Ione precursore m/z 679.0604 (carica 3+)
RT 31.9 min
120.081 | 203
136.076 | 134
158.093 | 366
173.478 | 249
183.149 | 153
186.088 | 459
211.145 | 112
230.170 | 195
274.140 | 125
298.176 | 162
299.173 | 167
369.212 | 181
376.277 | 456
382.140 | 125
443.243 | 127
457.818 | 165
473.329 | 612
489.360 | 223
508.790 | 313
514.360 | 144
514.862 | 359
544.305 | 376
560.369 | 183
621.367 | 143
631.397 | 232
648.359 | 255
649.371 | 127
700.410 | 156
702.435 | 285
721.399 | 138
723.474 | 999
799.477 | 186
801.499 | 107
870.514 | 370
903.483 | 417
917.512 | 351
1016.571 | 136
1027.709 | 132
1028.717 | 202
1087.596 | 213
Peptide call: (tmt)-AM(ox)SLPTGLAFVAASPK(tmt)
Confidence in the match: 99%
Modified residues: a TMT 6/10/11-plex tag on the N-terminus, oxidation on M2 and a TMT 6/10/11-plex tag on K16
Elemental formula: C87[13C]8H157N19[15N]2O25S
Error: +0.2 ppm
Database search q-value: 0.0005
From protein: Aminotransferase class V domain-containing protein (CHLRE_01g005150v5, A8JFY9)
Species: Chlamydomonas reinhardtii
Observed mass: 2034.159 Da
Interpreted peaks: imm. F (120.081) | intact tag (230.170) | internal-SLP (298.176) | internal-LPTG (369.212) | y1 (376.277) | y2 (473.329) | y3 (560.369) | y4 (631.397) | b4 (648.359) | y5 (702.435) | y6 (801.499) | b7 (903.483) | b8 (1016.571) | b9 (1087.596)

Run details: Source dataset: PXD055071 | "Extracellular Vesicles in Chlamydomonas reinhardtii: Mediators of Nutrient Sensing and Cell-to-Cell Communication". The sample originates from Chlamydomonas reinhardtii. Sample conditions: material: extracellular vesicles from culture medium. Protein cleavage by trypsin. Fragmentation: HCD; instrument: Orbitrap Fusion.